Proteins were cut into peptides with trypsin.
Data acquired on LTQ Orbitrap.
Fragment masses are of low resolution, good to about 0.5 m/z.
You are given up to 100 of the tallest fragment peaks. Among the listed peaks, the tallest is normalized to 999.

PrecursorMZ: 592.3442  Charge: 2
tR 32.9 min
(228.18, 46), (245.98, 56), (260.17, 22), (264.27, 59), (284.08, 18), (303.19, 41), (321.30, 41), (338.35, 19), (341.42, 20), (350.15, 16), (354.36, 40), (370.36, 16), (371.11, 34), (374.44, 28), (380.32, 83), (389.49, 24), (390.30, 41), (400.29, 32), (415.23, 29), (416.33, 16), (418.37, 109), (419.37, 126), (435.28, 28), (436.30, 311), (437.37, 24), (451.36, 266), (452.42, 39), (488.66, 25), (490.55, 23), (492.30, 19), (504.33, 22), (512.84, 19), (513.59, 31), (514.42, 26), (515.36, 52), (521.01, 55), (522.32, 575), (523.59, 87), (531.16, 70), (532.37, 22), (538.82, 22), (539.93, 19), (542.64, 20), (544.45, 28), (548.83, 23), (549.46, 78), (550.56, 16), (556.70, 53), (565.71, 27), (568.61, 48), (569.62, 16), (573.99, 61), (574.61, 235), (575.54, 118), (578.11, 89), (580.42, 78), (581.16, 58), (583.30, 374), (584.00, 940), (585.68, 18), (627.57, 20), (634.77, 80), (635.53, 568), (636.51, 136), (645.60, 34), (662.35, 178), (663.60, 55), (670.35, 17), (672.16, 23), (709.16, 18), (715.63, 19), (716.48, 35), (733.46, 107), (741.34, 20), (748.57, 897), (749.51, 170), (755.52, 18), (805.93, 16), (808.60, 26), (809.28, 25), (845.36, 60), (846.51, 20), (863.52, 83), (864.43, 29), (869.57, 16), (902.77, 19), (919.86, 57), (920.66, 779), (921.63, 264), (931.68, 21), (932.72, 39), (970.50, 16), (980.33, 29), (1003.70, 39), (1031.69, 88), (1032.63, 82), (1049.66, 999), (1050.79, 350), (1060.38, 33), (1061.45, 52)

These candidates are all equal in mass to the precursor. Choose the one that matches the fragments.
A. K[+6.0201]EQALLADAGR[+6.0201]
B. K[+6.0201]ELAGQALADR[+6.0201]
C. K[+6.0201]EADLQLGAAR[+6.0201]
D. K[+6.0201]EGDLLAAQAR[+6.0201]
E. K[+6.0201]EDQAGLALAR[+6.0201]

D - K[+6.0201]EGDLLAAQAR[+6.0201]. The number of matched b and y ions is 5 for A, 4 for B, 6 for C, 17 for D and 12 for E.

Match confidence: 99%
Annotation: 264.27 b2; 303.19 b3-18; 321.30 b3; 380.32 y3; 418.37 b4-18; 419.37 b4-17; 436.30 b4; 437.37 b4 iso1; 451.36 y4; 452.42 y4 iso1; 504.33 y5-18; 522.32 y5; 549.46 b5; 550.56 b5 iso1; 583.30 precursor-18^2; 635.53 y6; 636.51 y6 iso1; 662.35 b6; 716.48 b7-17; 733.46 b7; 748.57 y7; 749.51 y7 iso1; 863.52 y8; 864.43 y8 iso1; 920.66 y9; 921.63 y9 iso1; 932.72 b9; 1003.70 b10; 1031.69 y10-18; 1049.66 y10; 1050.79 y10 iso1